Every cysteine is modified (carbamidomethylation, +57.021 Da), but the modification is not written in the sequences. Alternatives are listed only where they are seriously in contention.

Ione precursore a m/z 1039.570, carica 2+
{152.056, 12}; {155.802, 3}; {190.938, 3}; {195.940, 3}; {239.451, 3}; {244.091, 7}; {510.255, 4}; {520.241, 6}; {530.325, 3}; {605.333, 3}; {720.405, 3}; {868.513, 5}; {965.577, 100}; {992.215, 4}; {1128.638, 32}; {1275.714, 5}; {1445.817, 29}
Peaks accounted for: 530.325 y5; 868.513 y8 +PQI; 965.577 y9 +P; 1128.638 y10 +Y; 1275.714 y11 +F; 1445.817 y13 +GL; 520.241 b4; 244.091 internal QD
Candidate: LYQDIGLFYPPQIGQVVK, probability 90%
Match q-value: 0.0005 | From protein: Pescadillo homolog (lpd-7, Q95Y89) | Species: Caenorhabditis elegans | Order taken from the database: L1-D4, G6-L7, P11-I13, G14-K18

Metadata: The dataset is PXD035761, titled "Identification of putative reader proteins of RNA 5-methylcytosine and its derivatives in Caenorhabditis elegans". Taxonomy: Caenorhabditis elegans. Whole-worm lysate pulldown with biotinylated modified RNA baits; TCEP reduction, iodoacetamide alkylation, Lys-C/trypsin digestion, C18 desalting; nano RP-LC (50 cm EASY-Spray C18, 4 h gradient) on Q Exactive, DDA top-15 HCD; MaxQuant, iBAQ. Conditions of this sample: material: whole worm lysate, RNA bait pulldown; time: gravid adult; medium: NGM plates with E. coli HB101. The sample was digested using trypsin. These spectra were measured on Q Exactive. Multiply charged fragments may be listed at their singly charged m/z, since the data were charge-deconvoluted.